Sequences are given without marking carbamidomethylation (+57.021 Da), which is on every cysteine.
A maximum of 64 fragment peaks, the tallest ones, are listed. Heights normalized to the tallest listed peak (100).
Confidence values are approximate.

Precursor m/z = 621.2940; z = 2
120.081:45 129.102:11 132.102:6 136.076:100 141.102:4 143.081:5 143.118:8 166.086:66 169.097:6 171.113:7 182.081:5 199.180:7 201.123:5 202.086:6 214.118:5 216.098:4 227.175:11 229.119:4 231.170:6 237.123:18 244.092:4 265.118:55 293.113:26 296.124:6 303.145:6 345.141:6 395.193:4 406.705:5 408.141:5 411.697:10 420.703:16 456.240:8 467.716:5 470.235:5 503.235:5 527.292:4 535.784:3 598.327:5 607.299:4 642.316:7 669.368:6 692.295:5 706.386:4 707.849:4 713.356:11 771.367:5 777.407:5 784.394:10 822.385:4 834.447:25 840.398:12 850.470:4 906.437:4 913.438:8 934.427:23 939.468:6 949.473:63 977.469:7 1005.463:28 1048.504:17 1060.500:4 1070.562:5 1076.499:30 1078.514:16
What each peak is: 136.076 (imm(Y)) | 166.086 (y1) | 949.473 (y9) | 265.118 (a2) | 120.081 (imm(F)) | 1076.499 (b10) | 1005.463 (b9) | 293.113 (b2) | 834.447 (y8) | 934.427 (b8) | 237.123 (y2) | 1048.504 (a10) | 1078.514 (y10) | 977.469 (a9) | 692.295 (b6) | 467.716 (b8++) | 503.235 (b9++) | 143.081 (internal AA) | 408.141 (b3) | 1060.500 (y10-H2O) | 906.437 (a8) | 244.092 (internal DGA) | 706.386 (y6)
ID: YEDGARIEAAF
Est. probability: 99%
Chemical formula: C55H80N14O19; Monoisotopic mass: 1240.5724 Da; Share of listed intensity explained: 68%; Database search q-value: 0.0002; Protein: Serine/threonine-protein phosphatase PGAM5, mitochondrial (PGAM5, Q96HS1); Position in protein: 198-208; Organism: Homo sapiens; Precursor neutral mass: 1240.573 Da; Order not shown by the fragments: G4-A5, I7-E8

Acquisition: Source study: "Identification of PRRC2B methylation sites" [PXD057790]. organism=Homo sapiens. The sample: strain: HEK 293T; extract: chymotrypsin digest. Proteins were subjected to digestion with chymotrypsin. Fragment spectra were generated by HCD and measured on Q Exactive.